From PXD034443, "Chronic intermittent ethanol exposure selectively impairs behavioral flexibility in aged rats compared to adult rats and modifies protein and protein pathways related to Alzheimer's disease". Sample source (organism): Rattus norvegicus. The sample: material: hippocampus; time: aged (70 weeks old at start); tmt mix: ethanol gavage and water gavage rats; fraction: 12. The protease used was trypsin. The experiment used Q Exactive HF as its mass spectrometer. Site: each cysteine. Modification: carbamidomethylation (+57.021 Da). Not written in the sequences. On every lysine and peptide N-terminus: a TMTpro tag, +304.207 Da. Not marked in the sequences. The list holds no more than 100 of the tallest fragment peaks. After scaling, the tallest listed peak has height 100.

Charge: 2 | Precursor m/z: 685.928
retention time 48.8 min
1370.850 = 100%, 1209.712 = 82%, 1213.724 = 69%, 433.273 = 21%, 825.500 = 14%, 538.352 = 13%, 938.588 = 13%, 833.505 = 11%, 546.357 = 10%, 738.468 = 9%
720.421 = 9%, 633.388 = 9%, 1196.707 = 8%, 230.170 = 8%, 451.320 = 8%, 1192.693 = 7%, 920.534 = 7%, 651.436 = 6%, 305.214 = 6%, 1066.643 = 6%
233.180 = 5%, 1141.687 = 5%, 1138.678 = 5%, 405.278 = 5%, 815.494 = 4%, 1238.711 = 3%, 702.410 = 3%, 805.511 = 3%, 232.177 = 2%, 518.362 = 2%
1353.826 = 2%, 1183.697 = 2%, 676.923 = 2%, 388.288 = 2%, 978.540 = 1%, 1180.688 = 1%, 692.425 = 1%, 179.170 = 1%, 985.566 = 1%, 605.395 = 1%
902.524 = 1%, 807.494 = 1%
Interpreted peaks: 451.320 y1, 538.352 y2, 651.436 y3, 738.468 y4, 825.500 y5, 938.588 y6, 433.273 b1, 546.357 b2, 633.388 b3, 720.421 b4, 833.505 b5, 920.534 b6, 807.494 y5-H2O, 702.410 b4-H2O, 815.494 b5-H2O, 902.524 b6-H2O, 405.278 a1, 518.362 a2, 605.395 a3, 692.425 a4, 805.511 a5, 676.923 precursor-H2O++, 1370.850 precursor, 305.214 intact tag
Interpretation: QLSSLSK
Assignment confidence: 0.99
Other contenders: n/a
Modified residues: only the fixed ones | Elemental formula: C48[13C]14H109N11[15N]4O18 | Bond coverage: 6 of 6 | Observed mass: 1369.841 Da | Order not fixed by the main ion series: none